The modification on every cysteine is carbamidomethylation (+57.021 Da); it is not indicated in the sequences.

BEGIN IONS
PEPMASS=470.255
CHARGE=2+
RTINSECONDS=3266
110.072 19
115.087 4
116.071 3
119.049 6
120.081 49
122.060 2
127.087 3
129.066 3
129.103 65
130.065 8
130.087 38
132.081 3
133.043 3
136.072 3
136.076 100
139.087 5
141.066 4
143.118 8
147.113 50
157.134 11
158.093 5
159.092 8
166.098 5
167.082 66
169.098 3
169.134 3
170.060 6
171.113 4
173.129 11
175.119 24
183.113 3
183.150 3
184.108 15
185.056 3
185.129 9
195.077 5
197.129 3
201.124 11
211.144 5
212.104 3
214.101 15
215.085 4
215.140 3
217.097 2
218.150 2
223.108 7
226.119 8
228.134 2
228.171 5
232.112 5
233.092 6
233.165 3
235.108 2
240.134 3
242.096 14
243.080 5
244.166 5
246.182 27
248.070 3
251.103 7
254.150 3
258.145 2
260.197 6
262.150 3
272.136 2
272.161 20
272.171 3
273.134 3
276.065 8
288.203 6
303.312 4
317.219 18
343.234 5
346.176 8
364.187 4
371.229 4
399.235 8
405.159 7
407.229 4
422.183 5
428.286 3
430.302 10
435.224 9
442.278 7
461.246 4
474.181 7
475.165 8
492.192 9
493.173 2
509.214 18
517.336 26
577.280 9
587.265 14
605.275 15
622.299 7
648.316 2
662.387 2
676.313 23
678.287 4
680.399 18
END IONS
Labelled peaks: y1-H2O = 129.10, y1-NH3 = 130.09, immonium Y = 136.08, y1 = 147.11, y2-H2O = 228.17, a2 = 232.11, b2-H2O = 242.10, b2-NH3 = 243.08, y2 = 246.18, int(SLA-H2O) = 254.15, int(SLA) = 272.16, y3 = 317.22, int(YSL-H2O) = 346.18, int(YSL) = 364.19, int(SLAV) = 371.23, b3-H2O = 405.16, y4 = 430.30, int(YSLA) = 435.22, prec-H2O++ = 461.25, b4-H2O = 492.19, b4-NH3 = 493.17, y5 = 517.34, b5-H2O = 605.28, y6-H2O = 662.39, b6-H2O = 676.31, y6 = 680.40
Potential peptides:
1. QMYSLAVK - 99%
Modifications: none
Elemental formula: C42H70N10O12S
Monoisotopic mass: 938.4895 Da
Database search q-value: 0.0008
Taxon: Mus musculus
Neutral mass: 938.495 Da
Order not shown by the fragments: Q1-M2

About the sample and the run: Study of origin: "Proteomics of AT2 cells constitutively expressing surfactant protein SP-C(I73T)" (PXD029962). Biological source: Mus musculus. Conditions of this sample: strain: C57BL/6J; material: isolated lung alveolar type 2 cells; genotype: Sftpc I73T knock-in (I73T/CreERT). The enzyme used for digestion was trypsin. These are HCD spectra acquired on Q Exactive HF.